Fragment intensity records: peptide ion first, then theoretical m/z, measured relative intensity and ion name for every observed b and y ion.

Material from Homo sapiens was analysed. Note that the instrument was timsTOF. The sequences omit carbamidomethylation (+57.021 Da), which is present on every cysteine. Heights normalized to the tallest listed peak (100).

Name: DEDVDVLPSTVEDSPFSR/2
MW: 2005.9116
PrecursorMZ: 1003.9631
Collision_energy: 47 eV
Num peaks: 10
360.104 89 b3
459.172 59 b4
506.272 56 y4
574.199 87 b5
593.304 10 y5
673.268 47 b6
786.352 51 b7
837.374 41 y7
883.404 100 b8
1221.575 77 y11

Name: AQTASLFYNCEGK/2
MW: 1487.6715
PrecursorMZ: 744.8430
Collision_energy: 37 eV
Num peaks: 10
493.208 75 y4
607.250 100 y5
719.372 52 b7
770.314 87 y6
917.382 73 y7
996.479 10 b9
1030.466 36 y8
1117.498 9 y9
1188.535 38 y10
1289.583 41 y11

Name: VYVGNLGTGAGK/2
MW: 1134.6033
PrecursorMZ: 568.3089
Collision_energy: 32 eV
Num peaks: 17
204.134 1 y2
263.139 18 b2
275.171 3 y3
332.193 16 y4
362.207 3 b3
419.229 6 b4
433.241 17 y5
490.262 47 y6
533.272 3 b5
603.346 31 y7
646.356 7 b6
717.389 18 y8
774.410 100 y9
804.425 2 b8
873.479 72 y10
932.484 1 b10
1036.542 3 y11

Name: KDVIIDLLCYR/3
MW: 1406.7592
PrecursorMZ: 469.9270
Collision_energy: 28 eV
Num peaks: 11
338.182 31 y2
343.198 30 b3
456.282 100 b4
498.213 60 y3
569.366 73 b5
611.297 33 y4
684.393 42 b6
724.381 32 y5
797.477 47 b7
839.408 35 y6
952.492 13 y7

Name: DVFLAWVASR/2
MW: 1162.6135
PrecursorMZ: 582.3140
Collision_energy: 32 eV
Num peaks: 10
333.188 61 y3
362.171 100 b3
432.257 24 y4
475.255 10 b4
546.292 30 b5
618.336 44 y5
689.373 71 y6
732.372 6 b6
802.457 26 y7
949.525 35 y8

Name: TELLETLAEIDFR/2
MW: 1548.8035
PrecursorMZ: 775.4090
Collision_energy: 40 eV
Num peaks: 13
231.098 57 b2
322.187 70 y2
344.182 100 b3
437.214 41 y3
457.266 83 b4
550.298 66 y4
679.341 44 y5
687.356 50 b6
750.378 88 y6
863.462 36 y7
964.510 52 y8
1093.552 58 y9
1206.636 50 y10

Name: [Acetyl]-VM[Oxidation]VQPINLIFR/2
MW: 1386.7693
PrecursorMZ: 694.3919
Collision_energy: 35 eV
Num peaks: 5
435.271 100 y3
662.398 43 y5
872.535 80 y7
1000.594 65 y8
1099.662 51 y9

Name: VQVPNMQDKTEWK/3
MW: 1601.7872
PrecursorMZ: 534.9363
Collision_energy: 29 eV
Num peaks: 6
228.134 64 b2
462.235 75 y3
638.803 100 y10++
688.337 58 y11++
934.463 48 y7
1065.503 56 y8

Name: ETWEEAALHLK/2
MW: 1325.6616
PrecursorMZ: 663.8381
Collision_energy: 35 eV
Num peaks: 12
260.197 36 y2
397.256 35 y3
417.177 100 b3
510.340 67 y4
546.219 50 b4
581.377 54 y5
652.414 66 y6
675.262 30 b5
781.457 44 y7
910.499 84 y8
1096.579 23 y9
1197.626 28 y10

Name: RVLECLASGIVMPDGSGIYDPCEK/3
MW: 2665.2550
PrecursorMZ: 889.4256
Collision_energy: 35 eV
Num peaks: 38
369.261 18 b3
386.213 33 b6++
421.731 36 b7++
436.186 19 y3
465.247 7 b8++
493.758 24 b9++
498.303 3 b4
533.239 24 y4
550.300 67 b10++
599.834 98 b11++
648.266 27 y5
658.334 18 b5
665.354 51 b12++
669.288 100 y12++
734.808 31 y13++
771.394 8 b14++
771.418 20 b6
784.342 28 y14++
811.329 34 y6
842.455 37 b7
843.421 28 b16++
869.395 31 y16++
871.932 31 b17++
924.413 23 y7
928.474 21 b18++
929.487 24 b8
981.435 20 y8
986.509 43 b9
1010.006 19 b19++
1068.467 17 y9
1099.593 13 b10
1125.488 19 y10
1198.661 44 b11
1240.515 32 y11
1329.702 13 b12
1337.568 8 y12
1468.608 27 y13
1567.677 25 y14

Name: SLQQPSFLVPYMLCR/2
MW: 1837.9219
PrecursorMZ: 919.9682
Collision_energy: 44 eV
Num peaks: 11
329.182 65 b3
448.234 100 y3
457.241 76 b4
554.293 58 b5
579.274 78 y4
839.390 21 y6
901.478 36 b8
1000.546 58 b9
1051.543 28 y8
1285.643 40 y10
1382.696 39 y11

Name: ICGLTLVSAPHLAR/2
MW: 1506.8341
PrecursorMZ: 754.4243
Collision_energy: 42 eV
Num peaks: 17
274.122 24 b2
331.143 48 b3
444.228 22 b4
496.299 23 y4
545.275 17 b5
593.352 100 y5
658.359 32 b6
664.389 30 y6
751.421 30 y7
850.489 61 y8
915.497 22 b9
963.573 67 y9
1064.621 51 y10
1149.609 24 b11
1177.705 18 y11
1234.727 15 y12
1394.757 15 y13